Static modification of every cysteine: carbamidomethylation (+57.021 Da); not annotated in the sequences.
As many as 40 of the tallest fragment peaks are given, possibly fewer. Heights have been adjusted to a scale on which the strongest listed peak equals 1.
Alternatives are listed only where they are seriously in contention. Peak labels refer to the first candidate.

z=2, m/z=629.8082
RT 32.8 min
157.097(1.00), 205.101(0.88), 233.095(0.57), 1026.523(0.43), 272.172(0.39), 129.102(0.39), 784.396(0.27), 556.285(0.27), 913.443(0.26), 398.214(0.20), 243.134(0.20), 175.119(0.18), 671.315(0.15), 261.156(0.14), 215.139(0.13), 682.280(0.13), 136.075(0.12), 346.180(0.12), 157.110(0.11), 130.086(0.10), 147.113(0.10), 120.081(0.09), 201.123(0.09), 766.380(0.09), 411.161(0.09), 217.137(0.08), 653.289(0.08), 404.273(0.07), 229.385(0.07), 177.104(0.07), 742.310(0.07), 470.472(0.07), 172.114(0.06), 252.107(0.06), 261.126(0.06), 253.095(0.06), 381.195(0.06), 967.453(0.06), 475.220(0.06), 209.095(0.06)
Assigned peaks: y1 = 147.11, y2 = 261.16, y3 = 398.21, y5 = 556.29, y6 = 671.32, y7 = 784.40, y8 = 913.44, y9 = 1026.52, b2 = 233.10, b3 = 346.18, b4 = 475.22, y1-H2O = 129.10, y1-NH3 = 130.09, y3-NH3 = 381.20, y6-H2O = 653.29, y7-H2O = 766.38, a2 = 205.10, internal LE-CO = 215.14, internal LE = 243.13, internal HN = 252.11, internal DGTH = 411.16
Candidate: TMLELDGTHNK - 0.99
PTMs: none; Elemental formula: C52H87N15O19S; Calculated monoisotopic mass: 1257.6023 Da; Precursor error: -0.4 ppm; Explained intensity: 62%; Backbone bonds with an ion: 8 of 10; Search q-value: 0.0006; Observed mass: 1257.602 Da

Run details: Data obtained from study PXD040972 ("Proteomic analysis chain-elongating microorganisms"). A chain-elongating enrichment culture dominated by Clostridium kluyveri was grown in batch bioreactors with ethanol as the only substrate (or with added acetate or butyrate) to test whether the catabolic stoichiometry shifts, for example to direct ethanol-to-hexanoate conversion. Whole-cell shotgun proteomics compared biomass from the inoculum with samples taken at the start of later metabolic phases of the ethanol-only batch, each injected in technical replicate. Experimental condition: organism: Clostridium kluyveri-dominated enrichment culture; material: cell pellet; medium: mineral medium. Protein digestion was performed with trypsin. The mass spectrometer used was Q Exactive, with HCD as the fragmentation method.